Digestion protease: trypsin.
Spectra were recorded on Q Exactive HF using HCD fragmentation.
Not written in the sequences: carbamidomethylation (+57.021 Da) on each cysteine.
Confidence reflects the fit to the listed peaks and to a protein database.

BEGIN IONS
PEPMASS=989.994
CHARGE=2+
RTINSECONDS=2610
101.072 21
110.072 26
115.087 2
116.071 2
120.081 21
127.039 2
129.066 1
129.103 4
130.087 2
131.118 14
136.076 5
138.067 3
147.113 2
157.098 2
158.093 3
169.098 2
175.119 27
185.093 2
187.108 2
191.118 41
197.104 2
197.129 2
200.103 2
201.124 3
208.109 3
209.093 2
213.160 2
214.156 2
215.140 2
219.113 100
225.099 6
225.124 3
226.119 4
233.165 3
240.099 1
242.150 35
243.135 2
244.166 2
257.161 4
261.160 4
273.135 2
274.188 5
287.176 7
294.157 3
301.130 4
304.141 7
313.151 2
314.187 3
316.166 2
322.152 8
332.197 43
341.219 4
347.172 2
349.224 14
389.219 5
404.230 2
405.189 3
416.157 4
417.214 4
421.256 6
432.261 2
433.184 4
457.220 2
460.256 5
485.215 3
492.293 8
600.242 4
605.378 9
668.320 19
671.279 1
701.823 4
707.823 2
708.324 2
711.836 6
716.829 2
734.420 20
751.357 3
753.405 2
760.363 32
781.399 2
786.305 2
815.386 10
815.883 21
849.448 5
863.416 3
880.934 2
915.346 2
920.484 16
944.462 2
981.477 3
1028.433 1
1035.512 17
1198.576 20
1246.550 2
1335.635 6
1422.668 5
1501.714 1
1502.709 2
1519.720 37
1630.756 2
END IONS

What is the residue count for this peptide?
Number of residues: 17.

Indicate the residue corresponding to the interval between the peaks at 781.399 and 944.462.
The step is 163.063; tyrosine (Y) has residue mass 163.063 and matches it.

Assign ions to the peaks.
| m/z | ion |
|---|---|
| 219.113 | b(2) |
| 332.197 | b(3) |
| 191.118 | a(2) |
| 1519.720 | y(13) |
| 242.150 | internal LQ |
| 760.363 | y(13)^2 |
| 175.119 | y(1) |
| 110.072 | imm H |
| 101.072 | imm Q |
| 120.081 | imm F |
| 815.883 | y(14)-NH3^2 |
| 1198.576 | y(10) |
| 734.420 | y(6) |
| 668.320 | y(11)^2 |
| 1035.512 | y(9) |
| 920.484 | y(8) |
| 815.386 | y(14)-H2O^2 |
| 605.378 | y(5) |
| 492.293 | y(4) |
| 322.152 | internal PSH |
| 304.141 | internal PSH-H2O |
| 421.256 | y(3) |
| 1335.635 | y(11) |
| 225.099 | internal SH |
| 711.836 | y(12)^2 |
| 136.076 | imm Y |
| 1422.668 | y(12) |
| 460.256 | b(4) |
| 274.188 | y(2) |
| 849.448 | y(7) |
| 389.219 | internal FLQ |
| 600.242 | internal PSHYD |
| 261.160 | internal FL |
| 301.130 | internal HY |
| 416.157 | internal HYD |
| 226.119 | internal QP |
| 257.161 | y(2)-NH3 |
| 485.215 | internal PSHY |
| 233.165 | internal FL-CO |
| 751.357 | y(13)-H2O^2 |
| 981.477 | precursor-NH3^2 |
| 225.124 | internal EI-H2O |
| 314.187 | b(3)-H2O |
| 158.093 | y(1)-NH3 |
| 781.399 | b(7) |
| 273.135 | internal HY-CO |
| 185.093 | internal PS |
| 880.934 | y(15)^2 |
| 404.230 | y(3)-NH3 |
| 1502.709 | y(13)-H2O M+1 |
| 753.405 | a(7) |
| 214.156 | internal LQ-CO |
| 1630.756 | y(14)-NH3 |
| 215.140 | internal EI-CO |
| 197.104 | internal SH-CO |
| 432.261 | a(4) |
| 944.462 | b(8) |
| 157.098 | internal PS-CO |
| 313.151 | internal QPS |
| 243.135 | internal EI |
| 671.279 | internal PSHYDA |
| 1501.714 | y(13)-H2O |

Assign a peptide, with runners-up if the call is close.
AFLQPSHYDADEIAFVR, probability 0.99

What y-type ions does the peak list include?
y1, y2, y3, y4, y5, y6, y7, y8, y9, y10, y11, y12, y13 and y15.

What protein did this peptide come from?
Cupin type-1 domain-containing protein (CFC21_073917, A0A9R1KVR1, Triticum aestivum), residues 105 to 121 (not unique: other genes encoding it, 1).

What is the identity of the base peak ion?
Ion b(2) is the peak at m/z 219.113: the first 2 residues (AF), charge 1+.